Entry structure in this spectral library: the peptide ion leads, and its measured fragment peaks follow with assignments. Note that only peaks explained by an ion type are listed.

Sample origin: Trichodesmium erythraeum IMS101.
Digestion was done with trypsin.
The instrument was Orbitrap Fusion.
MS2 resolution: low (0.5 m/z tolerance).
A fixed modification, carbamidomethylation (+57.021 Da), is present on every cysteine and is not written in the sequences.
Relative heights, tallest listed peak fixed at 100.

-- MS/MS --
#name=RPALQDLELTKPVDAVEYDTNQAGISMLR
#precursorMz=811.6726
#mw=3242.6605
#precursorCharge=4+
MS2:
129.09 [15] [a1] 135.98 [32] [Imm-Y]
175.06 [16] [y1] 506.19 [42] [y4]
676.30 [100] [y6] 677.32 [38] [y6 M+1]
681.30 [31] [b6] 747.35 [74] [y7]
788.82 [20] [b14²⁺] 794.34 [20] [b7]
815.84 [16] [b15-NH3²⁺ or b15-H2O²⁺] 824.35 [21] [b15²⁺]
834.31 [26] [y15²⁺] 875.34 [27] [y8]
876.34 [20] [y8 M+1] 923.34 [30] [b8]
924.46 [17] [b8 M+1] 938.91 [18] [b17²⁺]
972.39 [23] [y9-NH3] 973.40 [14] [y9-NH3 M+1]
989.38 [19] [y9] 1036.47 [34] [b9]
1037.46 [20] [b9 M+1] 1090.44 [17] [y10]
1091.40 [15] [y10 M+1] 1120.52 [19] [b10-NH3]
1137.48 [45] [b10] 1138.49 [33] [b10 M+1]
1265.65 [31] [b11] 1266.56 [16] [b11 M+1]
Certainty: near certain

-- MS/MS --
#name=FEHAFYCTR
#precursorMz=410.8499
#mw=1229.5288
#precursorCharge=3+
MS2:
136.03 [91] [Imm-Y] 158.02 [17] [y1-NH3]
175.02 [63] [y1] 249.10 [34] [a2]
276.11 [44] [y2] 396.16 [32] [b3-H2O]
414.12 [43] [b3] 436.13 [100] [y3]
437.15 [35] [y3 M+1] 599.22 [43] [y4]
600.15 [21] [y4 M+1] 817.30 [23] [y6]
Certainty: near certain

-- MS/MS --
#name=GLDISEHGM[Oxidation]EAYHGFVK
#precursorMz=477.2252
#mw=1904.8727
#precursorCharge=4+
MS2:
135.99 [20] [Imm-Y] 143.06 [100] [a2]
147.01 [31] [y1] 171.13 [31] [b2]
197.08 [27] [y3²⁺] 229.10 [14] [y2-NH3]
246.14 [16] [y2] 411.12 [14] [y7²⁺]
432.22 [12] [y4-H2O] 450.19 [43] [y4]
451.11 [16] [y4 M+1] 587.22 [28] [y5]
615.21 [18] [b6] 750.27 [12] [y6]
754.72 [13] [y13²⁺]
Certainty: near certain

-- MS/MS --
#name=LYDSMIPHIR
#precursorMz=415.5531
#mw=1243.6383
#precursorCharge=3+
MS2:
136.00 [100] [Imm-Y] 175.03 [38] [y1]
249.10 [23] [a2] 261.62 [9] [y4²⁺]
288.14 [15] [y2] 384.10 [8] [y6²⁺]
408.15 [11] [y3-NH3] 505.24 [23] [y4-NH3]
522.28 [78] [y4] 766.33 [13] [y6]
853.33 [8] [y7] 968.44 [11] [y8]
969.47 [8] [y8 M+1]
Certainty: near certain